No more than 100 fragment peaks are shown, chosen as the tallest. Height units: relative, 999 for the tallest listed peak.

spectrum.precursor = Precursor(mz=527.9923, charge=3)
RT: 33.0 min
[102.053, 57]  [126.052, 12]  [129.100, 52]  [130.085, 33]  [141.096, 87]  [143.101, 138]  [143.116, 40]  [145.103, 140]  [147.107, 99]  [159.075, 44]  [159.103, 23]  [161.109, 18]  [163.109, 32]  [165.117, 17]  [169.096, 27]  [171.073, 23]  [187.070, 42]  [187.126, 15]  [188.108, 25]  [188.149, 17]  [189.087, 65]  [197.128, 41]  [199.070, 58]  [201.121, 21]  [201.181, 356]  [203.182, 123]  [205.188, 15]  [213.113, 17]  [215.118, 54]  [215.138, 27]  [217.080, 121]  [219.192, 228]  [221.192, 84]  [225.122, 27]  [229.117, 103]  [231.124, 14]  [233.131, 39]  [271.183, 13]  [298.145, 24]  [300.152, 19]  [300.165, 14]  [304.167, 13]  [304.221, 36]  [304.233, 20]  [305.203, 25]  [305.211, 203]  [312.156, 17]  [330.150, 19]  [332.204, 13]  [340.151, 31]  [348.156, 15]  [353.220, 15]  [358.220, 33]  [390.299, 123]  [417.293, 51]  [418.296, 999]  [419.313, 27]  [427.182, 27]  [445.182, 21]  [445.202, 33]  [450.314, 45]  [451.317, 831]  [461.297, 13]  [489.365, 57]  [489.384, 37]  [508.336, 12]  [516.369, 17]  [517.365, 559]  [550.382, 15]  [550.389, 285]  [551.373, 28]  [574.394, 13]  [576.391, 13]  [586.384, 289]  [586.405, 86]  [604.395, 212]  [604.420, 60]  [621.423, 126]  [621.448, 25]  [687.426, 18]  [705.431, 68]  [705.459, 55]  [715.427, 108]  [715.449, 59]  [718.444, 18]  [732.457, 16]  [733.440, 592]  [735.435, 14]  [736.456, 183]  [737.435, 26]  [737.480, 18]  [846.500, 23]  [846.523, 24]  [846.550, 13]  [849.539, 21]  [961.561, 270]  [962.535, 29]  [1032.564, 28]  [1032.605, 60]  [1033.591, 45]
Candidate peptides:
1. [iTRAQ8plex]-LVSEIDAVK[iTRAQ8plex] (prob. 0.99)
Theoretical neutral mass: 1580.9599 Da
Share of listed intensity explained: 64%
Cleavages seen: 8 of 8
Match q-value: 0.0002
From protein: Stress-response A/B barrel domain-containing protein (Ahy_A08g039458, A0A444Y7G3)
Precursor neutral mass: 1580.955 Da
Fragment annotation: 102.053 is imm(E), 159.075 is int. DA-CO, 187.070 is int. DA, 189.087 is int. SE-CO, 199.070 is int. SE-H2O, 217.080 is int. SE, 229.117 is int. ID, 305.211 is tag ion, 390.299 is a1, 418.296 is b1, 451.317 is y1, 489.365 is a2, 517.365 is b2, 550.389 is y2, 576.391 is a3, 586.384 is b3-H2O, 604.395 is b3, 621.423 is y3, 715.427 is b4-H2O, 718.444 is y4-H2O, 733.440 is b4, 736.456 is y4, 846.523 is b5, 849.539 is y5, 961.561 is b6, 1032.605 is b7

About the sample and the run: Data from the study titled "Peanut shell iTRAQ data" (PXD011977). Species: Arachis hypogaea. Conditions of this sample: run type: fraction series; material: shell; extract: high-pH reversed-phase peptide fraction; itraq channels: mixed treatment conditions. The enzyme used for digestion was trypsin. Instrument = TripleTOF 5600.